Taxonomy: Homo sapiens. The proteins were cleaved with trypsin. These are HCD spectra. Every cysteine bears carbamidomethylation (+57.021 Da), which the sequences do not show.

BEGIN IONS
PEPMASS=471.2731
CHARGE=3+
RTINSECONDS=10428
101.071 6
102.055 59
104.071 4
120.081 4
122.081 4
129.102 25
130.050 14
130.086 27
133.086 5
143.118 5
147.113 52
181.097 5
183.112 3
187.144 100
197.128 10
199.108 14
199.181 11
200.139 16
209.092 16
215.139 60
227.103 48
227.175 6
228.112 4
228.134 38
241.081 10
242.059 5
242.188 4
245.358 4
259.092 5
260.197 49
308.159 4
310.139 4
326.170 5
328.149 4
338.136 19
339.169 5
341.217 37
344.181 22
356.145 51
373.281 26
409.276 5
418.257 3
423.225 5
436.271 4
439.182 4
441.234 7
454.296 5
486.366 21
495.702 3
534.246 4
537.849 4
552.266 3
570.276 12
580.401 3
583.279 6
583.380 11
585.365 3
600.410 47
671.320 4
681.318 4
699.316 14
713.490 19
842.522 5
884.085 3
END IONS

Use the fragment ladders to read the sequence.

The precursor sits at m/z 471.2731 with charge 3+, so the neutral mass is 1410.797 Da.

y series from the C-terminal end, starting value H2O + H+ (19.018):
y1 147.113: +128.095 = K
y2 260.197: +113.084 = L/I
y3 373.281: +113.084 = L/I
y4 486.366: +113.085 = L/I
y5 600.410: +114.044 = N
y6 713.490: +113.080 = L/I
From the end of the y ladder to the whole peptide (MH+): 698.31 = a stretch of undetermined residues

b series, N-terminal residue first, counted from a proton (1.007):
b2 215.139: +214.132 = a gap that fits L/I + T (order open)
b3 344.181: +129.042 = E
b4 441.234: +97.053 = P
b5 570.276: +129.042 = E
b6 699.316: +129.040 = E

So far the sequence reads [214.132 Da]EPEELNLLLK, with masses in place of the unread parts. Mass does not tell L from I, so L stands for either.

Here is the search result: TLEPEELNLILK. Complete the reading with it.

214.132: TL, 214.132 by calculation
Its calculated mass is 1410.797 Da, and the precursor gives 1410.797.

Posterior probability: 99%
Peaks accounted for: y(1) 147.113 | y(2) 260.197 | y(3) 373.281 | y(3) 2+ 187.144 | y(4) 486.366 | y(5) 600.410 | y(6) 713.490 | b(2) 215.139 | b(3) 344.181 | b(4) 441.234 | b(5) 570.276 | b(6) 699.316 | y(1)-H2O 129.102 | y(1)-NH3 130.086 | y(2)-H2O 242.188 | y(5)-NH3 583.380 | b(2)-H2O 197.128 | b(3)-H2O 326.170 | b(4)-H2O 423.225 | b(5)-H2O 552.266 | a(6) 671.320 | int EP-CO 199.108 | int LI-CO 199.181 | int LN-CO 200.139 | int EP-H2O 209.092 | int EP 227.103 | int LI 227.175 | int LN 228.134 | int EE-H2O 241.081 | int EE 259.092 | int EPE-H2O 338.136 | int LNL 341.217 | int EPE 356.145 | imm. E 102.055